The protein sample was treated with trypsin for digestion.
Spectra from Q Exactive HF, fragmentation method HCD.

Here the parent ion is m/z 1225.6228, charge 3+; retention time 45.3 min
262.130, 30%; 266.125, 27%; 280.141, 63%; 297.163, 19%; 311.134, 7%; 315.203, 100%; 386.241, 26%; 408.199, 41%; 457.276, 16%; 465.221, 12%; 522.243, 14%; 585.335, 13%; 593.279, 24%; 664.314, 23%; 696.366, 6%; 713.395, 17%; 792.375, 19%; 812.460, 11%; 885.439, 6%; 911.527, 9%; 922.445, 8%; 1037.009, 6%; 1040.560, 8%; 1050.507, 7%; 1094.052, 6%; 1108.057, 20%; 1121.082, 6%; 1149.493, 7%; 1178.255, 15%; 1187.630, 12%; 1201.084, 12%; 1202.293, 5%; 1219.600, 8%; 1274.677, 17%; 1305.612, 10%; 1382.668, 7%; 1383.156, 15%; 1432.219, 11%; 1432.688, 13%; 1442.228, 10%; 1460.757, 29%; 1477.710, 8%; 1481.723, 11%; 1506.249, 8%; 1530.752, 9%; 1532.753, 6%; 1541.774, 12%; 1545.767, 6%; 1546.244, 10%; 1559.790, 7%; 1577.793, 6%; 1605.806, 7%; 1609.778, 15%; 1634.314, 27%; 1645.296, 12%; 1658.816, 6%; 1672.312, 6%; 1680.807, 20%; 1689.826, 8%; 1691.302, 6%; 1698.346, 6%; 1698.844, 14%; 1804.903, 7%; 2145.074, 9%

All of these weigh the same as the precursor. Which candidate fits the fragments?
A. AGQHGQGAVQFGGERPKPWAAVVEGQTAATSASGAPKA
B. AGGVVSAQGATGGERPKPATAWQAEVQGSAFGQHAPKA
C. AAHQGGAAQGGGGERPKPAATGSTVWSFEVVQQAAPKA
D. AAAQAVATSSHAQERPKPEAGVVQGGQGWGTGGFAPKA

C, AAHQGGAAQGGGGERPKPAATGSTVWSFEVVQQAAPKA.

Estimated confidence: 99%
Matched peaks: [(262.13, "b3-H2O"), (266.13, "internal-HQ"), (280.14, "b3"), (315.20, "y3"), (386.24, "y4"), (408.20, "b4"), (457.28, "y5"), (465.22, "b5"), (522.24, "b6"), (585.34, "y6"), (593.28, "b7"), (664.31, "b8"), (696.37, "y7-NH3"), (713.40, "y7"), (792.38, "b9"), (812.46, "y8"), (885.44, "b20²⁺"), (911.53, "y9"), (1040.56, "y10"), (1108.06, "b25²⁺"), (1149.49, "b14"), (1178.26, "y36³⁺"), (1187.63, "y11"), (1201.08, "b26²⁺"), (1219.60, "p-H2O³⁺"), (1274.68, "y12"), (1305.61, "b15"), (1382.67, "b29²⁺"), (1432.22, "b30²⁺"), (1442.23, "y29²⁺"), (1460.76, "y13"), (1481.72, "b31²⁺"), (1506.25, "y30²⁺"), (1530.75, "b17"), (1541.77, "y31²⁺"), (1545.77, "b32²⁺"), (1605.81, "y33²⁺"), (1609.78, "b33²⁺"), (1634.31, "y34²⁺"), (1645.30, "b34²⁺"), (1672.31, "b35-NH3²⁺"), (1680.81, "b35²⁺"), (1689.83, "y35-NH3²⁺"), (1698.35, "y35²⁺"), (1698.84, "b19"), (1804.90, "y17"), (2145.07, "y21")]